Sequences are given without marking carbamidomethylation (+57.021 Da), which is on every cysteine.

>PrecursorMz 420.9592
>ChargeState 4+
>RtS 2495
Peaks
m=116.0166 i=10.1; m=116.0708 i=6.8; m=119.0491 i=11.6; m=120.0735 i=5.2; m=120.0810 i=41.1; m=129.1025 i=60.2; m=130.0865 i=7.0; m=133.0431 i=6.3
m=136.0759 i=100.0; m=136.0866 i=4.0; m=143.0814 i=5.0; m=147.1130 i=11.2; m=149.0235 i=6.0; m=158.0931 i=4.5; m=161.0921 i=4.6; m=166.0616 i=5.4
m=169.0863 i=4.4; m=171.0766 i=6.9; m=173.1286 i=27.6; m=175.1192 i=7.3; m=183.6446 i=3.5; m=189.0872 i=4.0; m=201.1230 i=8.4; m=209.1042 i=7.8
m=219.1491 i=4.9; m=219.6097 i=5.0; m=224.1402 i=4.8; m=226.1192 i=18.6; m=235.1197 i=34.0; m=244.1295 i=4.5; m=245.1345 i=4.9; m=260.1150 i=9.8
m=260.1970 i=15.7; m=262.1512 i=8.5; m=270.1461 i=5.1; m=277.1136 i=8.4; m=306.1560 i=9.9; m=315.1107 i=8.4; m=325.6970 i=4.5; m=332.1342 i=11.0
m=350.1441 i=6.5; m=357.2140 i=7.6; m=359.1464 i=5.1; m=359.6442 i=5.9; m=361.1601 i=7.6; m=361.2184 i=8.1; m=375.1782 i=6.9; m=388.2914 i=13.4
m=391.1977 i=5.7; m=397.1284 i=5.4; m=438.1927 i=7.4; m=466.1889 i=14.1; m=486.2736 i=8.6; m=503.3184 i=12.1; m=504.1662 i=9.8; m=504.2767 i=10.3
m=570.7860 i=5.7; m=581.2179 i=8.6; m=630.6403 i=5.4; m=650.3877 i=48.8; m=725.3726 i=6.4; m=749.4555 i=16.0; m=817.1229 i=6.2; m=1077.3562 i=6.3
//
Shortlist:
1. DPHACYSTVFDKLK 99%
Elemental formula: C75H113N19O23S | Precursor error: +5.9 ppm | Cleavages seen: 8 of 13 | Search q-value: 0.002 | Protein match: Albumin (ALB, P02769) | Organism: Bos taurus | Observed mass: 1679.808 Da | Termini: one end was not made by the enzyme
Peaks accounted for: 147.11 [y1 +K] | 260.20 [y2 +L] | 388.29 [y3 +K] | 503.32 [y4 +D] | 650.39 [y5 +F] | 325.70 [y5(2+)] | 749.46 [y6 +V] | 350.14 [b3 +DPH] | 581.22 [b5 +AC] | 129.10 [y1-H2O] | 130.09 [y1-NH3] | 332.13 [b3-H2O] | 306.16 [internal PHA] | 357.21 [internal DKL] | 391.20 [internal FDK] | 466.19 [internal PHAC] | 120.08 [imm F] | 133.04 [imm C(cam)] | 136.08 [imm Y]

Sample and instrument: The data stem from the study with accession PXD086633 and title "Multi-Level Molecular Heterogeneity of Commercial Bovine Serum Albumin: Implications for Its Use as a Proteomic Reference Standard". The sample originates from Bos taurus. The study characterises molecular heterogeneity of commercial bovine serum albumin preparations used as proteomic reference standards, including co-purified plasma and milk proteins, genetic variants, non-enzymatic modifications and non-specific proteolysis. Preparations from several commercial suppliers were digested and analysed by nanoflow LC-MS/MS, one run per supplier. Digestion of the proteins employed trypsin. Instrument and fragmentation method: Q Exactive, HCD.